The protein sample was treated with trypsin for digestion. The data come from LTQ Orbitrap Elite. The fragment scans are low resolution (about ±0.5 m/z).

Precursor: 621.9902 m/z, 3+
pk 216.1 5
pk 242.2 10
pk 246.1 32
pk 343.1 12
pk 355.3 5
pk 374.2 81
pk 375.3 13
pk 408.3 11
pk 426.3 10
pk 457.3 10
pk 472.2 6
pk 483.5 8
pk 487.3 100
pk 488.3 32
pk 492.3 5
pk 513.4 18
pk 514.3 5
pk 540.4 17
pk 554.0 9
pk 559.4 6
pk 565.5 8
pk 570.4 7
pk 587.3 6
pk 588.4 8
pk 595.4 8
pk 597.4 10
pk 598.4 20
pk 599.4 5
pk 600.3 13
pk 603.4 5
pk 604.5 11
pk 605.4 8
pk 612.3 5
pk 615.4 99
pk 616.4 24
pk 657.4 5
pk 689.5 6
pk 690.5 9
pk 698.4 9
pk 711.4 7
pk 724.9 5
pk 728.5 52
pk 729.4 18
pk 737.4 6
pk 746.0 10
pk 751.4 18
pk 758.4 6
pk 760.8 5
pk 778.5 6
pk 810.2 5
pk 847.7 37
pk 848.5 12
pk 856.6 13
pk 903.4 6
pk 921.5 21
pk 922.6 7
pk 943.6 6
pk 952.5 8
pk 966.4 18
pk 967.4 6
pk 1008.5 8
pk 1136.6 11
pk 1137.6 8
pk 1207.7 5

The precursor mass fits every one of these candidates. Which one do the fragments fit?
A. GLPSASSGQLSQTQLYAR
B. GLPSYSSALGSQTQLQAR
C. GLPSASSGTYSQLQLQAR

Result: C, GLPSASSGTYSQLQLQAR.

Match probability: 0.99
Labelled peaks: 246.1 -> y2 +AR | 374.2 -> y3 +Q | 487.3 -> y4 +L | 615.4 -> y5 +Q | 728.5 -> y6 +L | 856.6 -> y7 +Q | 943.6 -> y8 +S | 554.0 -> y9(2+) +Y | 1207.7 -> y10 +T | 604.5 -> y10(2+) | 847.7 -> y16(2+) | 355.3 -> b4 | 426.3 -> b5 +A | 513.4 -> b6 +S | 600.3 -> b7 +S | 657.4 -> b8 +G | 758.4 -> b9 +T | 921.5 -> b10 +Y | 1008.5 -> b11 +S | 1136.6 -> b12 +Q | 689.5 -> b14(2+) +LQ | 746.0 -> b15(2+) +L | 597.4 -> y5-H2O | 598.4 -> y5-NH3 | 595.4 -> y10-H2O(2+) | 408.3 -> b5-H2O | 375.3 -> y3 iso1 | 488.3 -> y4 iso1 | 514.3 -> b6 iso1 | 599.4 -> y5-NH3 iso1 | 616.4 -> y5 iso1 | 729.4 -> y6 iso1 | 922.6 -> b10 iso1 | 1137.6 -> b12 iso1